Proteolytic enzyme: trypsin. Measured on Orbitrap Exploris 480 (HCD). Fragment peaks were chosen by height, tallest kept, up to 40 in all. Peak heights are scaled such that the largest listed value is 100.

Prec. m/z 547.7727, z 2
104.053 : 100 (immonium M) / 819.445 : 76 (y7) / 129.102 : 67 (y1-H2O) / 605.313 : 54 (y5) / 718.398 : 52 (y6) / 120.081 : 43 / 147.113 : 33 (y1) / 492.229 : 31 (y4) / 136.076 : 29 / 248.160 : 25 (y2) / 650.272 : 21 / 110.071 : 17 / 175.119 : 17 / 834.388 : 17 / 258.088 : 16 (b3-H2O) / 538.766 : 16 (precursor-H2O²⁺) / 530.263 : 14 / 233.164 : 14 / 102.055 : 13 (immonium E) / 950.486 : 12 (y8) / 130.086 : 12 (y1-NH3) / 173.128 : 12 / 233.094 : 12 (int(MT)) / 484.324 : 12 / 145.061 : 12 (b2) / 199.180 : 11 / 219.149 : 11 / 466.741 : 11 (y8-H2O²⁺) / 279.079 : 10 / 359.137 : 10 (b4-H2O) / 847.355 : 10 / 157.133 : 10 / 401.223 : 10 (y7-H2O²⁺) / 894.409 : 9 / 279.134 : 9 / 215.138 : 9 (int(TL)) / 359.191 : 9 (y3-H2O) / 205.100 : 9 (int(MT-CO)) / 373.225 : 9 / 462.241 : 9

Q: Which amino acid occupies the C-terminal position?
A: It is lysine (K).

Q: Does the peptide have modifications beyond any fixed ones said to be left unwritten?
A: None to report.

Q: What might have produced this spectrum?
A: GSMTLIDETK - confident

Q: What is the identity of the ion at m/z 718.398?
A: The identity of the m/z 718.398 peak is y6: the last 6 residues (LIDETK), charge 1+.

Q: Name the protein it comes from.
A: Kinase, PfkB family (HMPREF2531_03564, A0A139L1U4, Bacteroides intestinalis), residues 42 to 51 (not unique: other genes encoding it, 3).

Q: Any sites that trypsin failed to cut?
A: No.

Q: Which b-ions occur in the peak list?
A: b2.